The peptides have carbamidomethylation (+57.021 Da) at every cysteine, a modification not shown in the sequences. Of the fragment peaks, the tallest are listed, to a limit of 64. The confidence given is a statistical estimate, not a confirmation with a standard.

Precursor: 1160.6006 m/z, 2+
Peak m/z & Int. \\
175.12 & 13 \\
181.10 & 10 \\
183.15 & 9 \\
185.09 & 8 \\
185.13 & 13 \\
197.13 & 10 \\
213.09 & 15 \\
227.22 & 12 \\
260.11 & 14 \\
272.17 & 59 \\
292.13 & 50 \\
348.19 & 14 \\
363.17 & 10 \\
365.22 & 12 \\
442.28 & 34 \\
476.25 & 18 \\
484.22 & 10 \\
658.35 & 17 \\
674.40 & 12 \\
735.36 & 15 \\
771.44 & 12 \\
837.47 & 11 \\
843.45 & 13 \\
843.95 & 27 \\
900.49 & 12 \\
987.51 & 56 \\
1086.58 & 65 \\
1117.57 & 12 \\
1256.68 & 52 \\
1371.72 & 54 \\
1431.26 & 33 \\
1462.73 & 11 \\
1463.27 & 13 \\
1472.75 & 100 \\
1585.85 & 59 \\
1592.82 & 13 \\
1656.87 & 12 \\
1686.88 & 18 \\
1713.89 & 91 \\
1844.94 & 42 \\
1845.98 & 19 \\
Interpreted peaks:
  1472.75 y14
  1713.89 y17
  1086.58 y10
  1585.85 y15
  272.17 y2
  987.51 y9
  1371.72 y13
  1256.68 y12
  292.13 internal YQ
  1844.94 y18
  442.28 y4
  476.25 b4
  658.35 y6
  735.36 b7
  260.11 internal QM
  348.19 b3
  175.12 y1
  185.13 b2
  1656.87 y16
  900.49 y8
  771.44 y7
  363.17 internal AYQ
Peptide candidates:
#1 LAYQMGALTDGIVSELSEGLPR, near certain
Calculated monoisotopic mass: 2319.1780 Da
Mass error: +3.7 ppm
Intensity explained: 75%
Bond coverage: 17 of 21
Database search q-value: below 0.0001
Protein: Kynurenine 3-monooxygenase (kmo, Q1DDU6)
Residues: 411-432
Species: Myxococcus xanthus
Measured neutral mass: 2319.187 Da
Order taken from the database: L1-A2, G11-I12, S17-E18, G19-L20

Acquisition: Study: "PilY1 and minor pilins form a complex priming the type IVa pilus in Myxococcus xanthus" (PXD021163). This sample is of Myxococcus xanthus DK 1622 origin. Sample details: strain: DK1622 derivative. Digestion: trypsin. Measured on Q Exactive.